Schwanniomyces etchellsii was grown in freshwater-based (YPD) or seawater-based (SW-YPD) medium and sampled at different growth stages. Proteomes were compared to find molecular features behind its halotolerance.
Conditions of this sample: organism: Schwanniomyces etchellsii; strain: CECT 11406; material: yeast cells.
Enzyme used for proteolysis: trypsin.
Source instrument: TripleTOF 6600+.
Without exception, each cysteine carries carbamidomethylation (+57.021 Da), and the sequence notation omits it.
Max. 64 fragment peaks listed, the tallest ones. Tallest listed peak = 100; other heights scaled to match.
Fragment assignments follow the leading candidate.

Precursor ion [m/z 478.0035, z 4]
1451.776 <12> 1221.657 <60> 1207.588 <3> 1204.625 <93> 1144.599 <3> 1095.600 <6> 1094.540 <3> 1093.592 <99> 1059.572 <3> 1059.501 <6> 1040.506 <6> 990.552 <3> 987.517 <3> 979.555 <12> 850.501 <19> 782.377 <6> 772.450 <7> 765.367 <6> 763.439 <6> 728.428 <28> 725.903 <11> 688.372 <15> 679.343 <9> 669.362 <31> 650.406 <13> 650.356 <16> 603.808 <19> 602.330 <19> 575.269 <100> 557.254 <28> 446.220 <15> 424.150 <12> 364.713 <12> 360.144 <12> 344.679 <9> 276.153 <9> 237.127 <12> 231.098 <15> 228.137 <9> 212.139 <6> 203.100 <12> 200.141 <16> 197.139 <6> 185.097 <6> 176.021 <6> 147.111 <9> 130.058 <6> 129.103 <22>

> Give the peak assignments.
147.111 -> y1 +K, 276.153 -> y2 +E, 850.501 -> y7, 979.555 -> y8 +E, 1093.592 -> y9 +N, 1221.657 -> y10 +Q, 446.220 -> b4, 575.269 -> b5 +E, 344.679 -> b6++ +L, 1059.501 -> b9 +QNE, 129.103 -> y1-H2O, 1204.625 -> y10-NH3, 602.330 -> y10-H2O++, 557.254 -> b5-H2O, 231.098 -> int. TE

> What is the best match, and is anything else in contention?
SKTEELQNESLKVFEK (0.99)

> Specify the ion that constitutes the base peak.
Peak m/z 575.269 -> b5: the first 5 residues (SKTEE), charge 1+.